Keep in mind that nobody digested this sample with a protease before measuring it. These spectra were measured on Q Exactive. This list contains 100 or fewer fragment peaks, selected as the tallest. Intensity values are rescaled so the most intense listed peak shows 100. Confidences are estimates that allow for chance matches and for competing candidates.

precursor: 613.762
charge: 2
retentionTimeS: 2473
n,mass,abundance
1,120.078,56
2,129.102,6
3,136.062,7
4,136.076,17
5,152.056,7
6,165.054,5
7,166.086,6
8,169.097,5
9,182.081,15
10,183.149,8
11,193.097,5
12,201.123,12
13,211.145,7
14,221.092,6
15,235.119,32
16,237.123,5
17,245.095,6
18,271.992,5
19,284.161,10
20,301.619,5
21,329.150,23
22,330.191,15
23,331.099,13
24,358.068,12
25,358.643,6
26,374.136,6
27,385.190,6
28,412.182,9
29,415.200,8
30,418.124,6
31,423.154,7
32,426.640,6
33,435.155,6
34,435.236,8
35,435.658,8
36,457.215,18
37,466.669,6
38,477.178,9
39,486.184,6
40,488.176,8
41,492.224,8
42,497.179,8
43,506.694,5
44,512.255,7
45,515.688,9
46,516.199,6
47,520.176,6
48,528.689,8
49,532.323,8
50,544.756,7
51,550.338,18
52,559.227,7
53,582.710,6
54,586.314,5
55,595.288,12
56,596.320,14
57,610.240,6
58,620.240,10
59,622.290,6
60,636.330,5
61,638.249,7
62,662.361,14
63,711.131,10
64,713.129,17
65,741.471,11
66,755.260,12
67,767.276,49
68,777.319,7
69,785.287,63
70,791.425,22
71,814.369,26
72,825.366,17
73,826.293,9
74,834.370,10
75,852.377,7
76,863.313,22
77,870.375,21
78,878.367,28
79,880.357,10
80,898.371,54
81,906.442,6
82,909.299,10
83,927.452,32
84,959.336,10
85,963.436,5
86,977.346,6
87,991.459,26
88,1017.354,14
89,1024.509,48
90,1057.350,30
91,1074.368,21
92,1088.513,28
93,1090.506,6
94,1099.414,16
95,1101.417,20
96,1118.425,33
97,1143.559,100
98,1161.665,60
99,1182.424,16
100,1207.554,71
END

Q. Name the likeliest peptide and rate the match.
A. HPDNSSM[+15.9949]IFY (confidence 99%)

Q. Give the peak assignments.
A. 136.076 = Y immonium, 182.081 = y1, 235.119 = b2, 329.150 = y2, 620.240 = b6-H2O, 638.249 = b6, 767.276 = b7-H2O, 785.287 = b7, 834.370 = b8-CH4SO, 870.375 = a8, 880.357 = b8-H2O, 898.371 = b8

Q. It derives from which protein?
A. Neutral amino acid transporter 9 (SLC38A9, Q8NBW4), residues 263 to 272.

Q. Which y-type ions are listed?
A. y1 and y2.